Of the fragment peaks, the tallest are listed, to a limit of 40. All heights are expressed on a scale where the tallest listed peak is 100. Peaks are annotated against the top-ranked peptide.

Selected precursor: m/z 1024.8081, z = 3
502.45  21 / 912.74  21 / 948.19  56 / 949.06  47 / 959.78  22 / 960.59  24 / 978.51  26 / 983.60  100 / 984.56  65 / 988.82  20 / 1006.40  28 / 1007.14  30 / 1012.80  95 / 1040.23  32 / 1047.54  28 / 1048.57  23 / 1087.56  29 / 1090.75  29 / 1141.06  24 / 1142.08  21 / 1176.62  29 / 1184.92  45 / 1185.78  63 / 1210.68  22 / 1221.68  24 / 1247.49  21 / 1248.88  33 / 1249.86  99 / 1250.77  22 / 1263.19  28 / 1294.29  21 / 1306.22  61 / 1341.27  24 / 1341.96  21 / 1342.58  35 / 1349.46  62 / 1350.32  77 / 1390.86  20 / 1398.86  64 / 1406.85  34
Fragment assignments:
502.45 → y4
912.74 → y14^2+
948.19 → y15^2+
983.60 → y16^2+
1040.23 → y17^2+
1047.54 → y9
1048.57 → y9 M+1
1090.75 → y18^2+ or b19-H2O^2+
1141.06 → y19^2+
1184.92 → y20^2+
1210.68 → y10
1221.68 → a12 or b21^2+
1248.88 → y21^2+
1342.58 → b23^2+
1349.46 → y23^2+
Call: [+27.9949]-SM[+15.9949]LSLESTTLAAQHC[+71.0371]C[+71.0371]YGDNMQLITR (less likely, 35%)

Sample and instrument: Taxon: Mus musculus. Purity check of recombinant His-tagged mouse ISM1 (isthmin 1) protein by LC-MS, counting spectra and unique peptides. A single run of the purified protein. Recorded for this sample: material: purified recombinant protein (ISM1-His); genotype: recombinant His-tagged Ism1; method: LC-MS, 6220 time-of-flight. Enzyme used for proteolysis: trypsin. Which fragmentation method? CID. Fragment m/z values are accurate only to about 0.5.